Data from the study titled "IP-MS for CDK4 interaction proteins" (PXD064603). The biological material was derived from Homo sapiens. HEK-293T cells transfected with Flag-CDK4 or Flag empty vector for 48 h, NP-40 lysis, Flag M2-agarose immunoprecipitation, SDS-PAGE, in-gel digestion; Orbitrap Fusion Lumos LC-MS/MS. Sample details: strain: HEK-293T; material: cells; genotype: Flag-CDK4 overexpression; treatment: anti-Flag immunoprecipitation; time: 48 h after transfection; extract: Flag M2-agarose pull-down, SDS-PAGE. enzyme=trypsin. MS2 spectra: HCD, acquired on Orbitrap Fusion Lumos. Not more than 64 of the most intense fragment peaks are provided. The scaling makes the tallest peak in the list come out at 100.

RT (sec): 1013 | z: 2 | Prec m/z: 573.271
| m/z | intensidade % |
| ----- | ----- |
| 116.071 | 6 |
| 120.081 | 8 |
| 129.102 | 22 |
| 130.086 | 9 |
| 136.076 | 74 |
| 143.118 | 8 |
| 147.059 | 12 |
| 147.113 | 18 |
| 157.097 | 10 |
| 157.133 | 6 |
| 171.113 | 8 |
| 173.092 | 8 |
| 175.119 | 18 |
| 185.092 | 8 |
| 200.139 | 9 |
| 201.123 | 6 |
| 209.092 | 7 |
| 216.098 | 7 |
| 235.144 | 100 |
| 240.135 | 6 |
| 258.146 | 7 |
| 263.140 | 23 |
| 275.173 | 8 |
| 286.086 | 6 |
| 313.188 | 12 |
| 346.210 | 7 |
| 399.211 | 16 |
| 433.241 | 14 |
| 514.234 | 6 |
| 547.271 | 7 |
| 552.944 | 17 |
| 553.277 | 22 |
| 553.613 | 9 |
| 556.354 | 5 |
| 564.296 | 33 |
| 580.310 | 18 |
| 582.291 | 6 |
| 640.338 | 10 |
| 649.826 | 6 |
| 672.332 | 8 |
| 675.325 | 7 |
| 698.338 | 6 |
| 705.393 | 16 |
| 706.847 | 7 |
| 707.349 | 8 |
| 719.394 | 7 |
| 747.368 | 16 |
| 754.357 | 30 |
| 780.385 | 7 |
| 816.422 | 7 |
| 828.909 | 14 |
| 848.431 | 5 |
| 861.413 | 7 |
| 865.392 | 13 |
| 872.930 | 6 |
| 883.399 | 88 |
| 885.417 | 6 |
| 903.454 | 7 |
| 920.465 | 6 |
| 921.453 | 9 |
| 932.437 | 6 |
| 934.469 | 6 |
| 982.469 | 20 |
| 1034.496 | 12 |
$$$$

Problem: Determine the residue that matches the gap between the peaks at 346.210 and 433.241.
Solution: Here the gap is 87.031, a match for serine (S) with its residue mass of 87.032.

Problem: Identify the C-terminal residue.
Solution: K, that is, lysine.

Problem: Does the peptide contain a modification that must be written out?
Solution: Yes, list propionamide on C4.

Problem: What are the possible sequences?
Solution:
1. YVEC[Propionamide]FSAQK [0.90]

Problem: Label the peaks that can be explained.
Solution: y1 147.113; y2 275.173; y3 346.210; y4 433.241; y5 580.310; y6 754.357; y7 883.399; y8 982.469; b2 263.140; y1-H2O 129.102; y1-NH3 130.086; y2-NH3 258.146; y7-H2O 865.392; a2 235.144; F immonium 120.081; Y immonium 136.076

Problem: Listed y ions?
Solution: y1, y2, y3, y4, y5, y6, y7 and y8.

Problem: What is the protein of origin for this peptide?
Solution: Receptor-type tyrosine-protein phosphatase gamma (PTPRG, P23470), residues 1164 to 1172.

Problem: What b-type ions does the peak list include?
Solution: b2.

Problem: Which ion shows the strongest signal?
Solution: Peak m/z 235.144 -> a2: the first 2 residues (YV), charge 1+, minus CO.